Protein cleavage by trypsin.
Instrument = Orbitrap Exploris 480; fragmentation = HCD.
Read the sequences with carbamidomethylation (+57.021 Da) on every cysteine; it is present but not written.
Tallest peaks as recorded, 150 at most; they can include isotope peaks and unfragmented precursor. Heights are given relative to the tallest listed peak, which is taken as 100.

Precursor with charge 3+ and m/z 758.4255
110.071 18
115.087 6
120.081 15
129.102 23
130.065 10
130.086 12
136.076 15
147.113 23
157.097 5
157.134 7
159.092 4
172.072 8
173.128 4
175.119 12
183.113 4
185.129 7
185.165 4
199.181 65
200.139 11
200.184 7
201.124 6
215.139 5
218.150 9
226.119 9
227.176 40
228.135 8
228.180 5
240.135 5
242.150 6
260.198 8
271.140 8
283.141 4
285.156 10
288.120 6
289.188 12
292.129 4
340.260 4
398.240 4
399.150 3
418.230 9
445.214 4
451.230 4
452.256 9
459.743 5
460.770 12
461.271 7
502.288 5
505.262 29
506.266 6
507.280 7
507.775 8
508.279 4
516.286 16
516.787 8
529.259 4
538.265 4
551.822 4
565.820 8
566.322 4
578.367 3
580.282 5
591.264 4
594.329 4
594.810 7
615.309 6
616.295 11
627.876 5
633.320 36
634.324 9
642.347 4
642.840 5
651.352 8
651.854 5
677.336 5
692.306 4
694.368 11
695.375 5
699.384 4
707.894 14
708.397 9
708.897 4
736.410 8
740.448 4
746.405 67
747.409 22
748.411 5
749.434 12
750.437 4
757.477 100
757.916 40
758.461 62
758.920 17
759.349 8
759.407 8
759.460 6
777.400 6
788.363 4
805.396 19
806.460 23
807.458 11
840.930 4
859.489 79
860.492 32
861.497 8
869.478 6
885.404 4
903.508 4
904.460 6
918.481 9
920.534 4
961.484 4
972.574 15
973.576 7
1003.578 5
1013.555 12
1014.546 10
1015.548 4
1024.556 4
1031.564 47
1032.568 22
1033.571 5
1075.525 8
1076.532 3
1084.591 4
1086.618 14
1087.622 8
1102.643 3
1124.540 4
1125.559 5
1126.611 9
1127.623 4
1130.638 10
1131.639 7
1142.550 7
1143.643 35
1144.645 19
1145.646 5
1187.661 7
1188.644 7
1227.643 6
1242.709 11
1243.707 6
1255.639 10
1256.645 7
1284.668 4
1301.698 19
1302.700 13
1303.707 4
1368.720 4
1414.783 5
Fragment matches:
y8	859.489
y7	746.405
a2	199.181
b10	1031.564
b2	227.176
y6	633.320
y11	1143.643
y8 iso1	860.492
y5	505.262
y1	147.113
y1-H2O	129.102
b8	806.460
y7 iso1	747.409
b10 iso1	1032.568
y11 iso1	1144.645
b13	1301.698
immonium H	110.071
b10 2+	516.286
y9	972.574
b14 2+	707.894
y10	1086.618
b13 iso1	1302.700
y1-NH3	130.086
b10-H2O	1013.555
b7	749.434
y3	289.188
b8 iso1	807.458
y6-NH3	616.295
y2-H2O	200.139
y12	1242.709
b10-NH3	1014.546
b11	1130.638
QVG internal	285.156
b14 2+ iso1	708.397
y11-NH3	1126.611
y2	218.150
b9 2+	452.256
PQ internal	226.119
y6 iso1	634.324
y4	418.230
y10 iso1	1087.622
QV internal	228.135
GN internal	172.072
b10-NH3 2+	507.775
b11 2+	565.820
b10 2+ iso1	516.787
y8 iso2	861.497
b13 2+	651.352
VGN internal	271.140
y9 iso1	973.576
b12	1187.661
b10-H2O 2+	507.280
b11 iso1	1131.639
a2 iso1	200.184
LQ internal	242.150
y6-H2O	615.309
y5 iso1	506.266
y2-NH3	201.124
SEA internal	288.120
y12 iso1	1243.707
b10 iso2	1033.571
b2 iso1	228.180
y11 iso2	1145.646
b13 2+ iso1	651.854
LT internal	215.139
y7 iso2	748.411
b13-NH3 2+	642.840
b14	1414.783
VG internal	157.097
GNIL internal	398.240
b13-H2O 2+	642.347
b10-NH3 iso1	1015.548
y11-NH3 iso1	1127.623
b13 iso2	1303.707
b3	340.260
b14 2+ iso2	708.897
b12 2+	594.329
b11 2+ iso1	566.322
b14-NH3 2+	699.384
GPQ internal	283.141
b9	903.508
b7 iso1	750.437
b13-NH3	1284.668
b10-NH3 2+ iso1	508.279
a11	1102.643
b5	578.367
Top candidate: IILTHGNGPQVGNILLQSEAAK (confidence 99%)
Formula: C100H169N29O31 | Share of listed intensity explained: 65% | Backbone bonds with an ion: 18 of 21 | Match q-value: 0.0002 | Residues the ladder does not order: T4-H5, G6-N7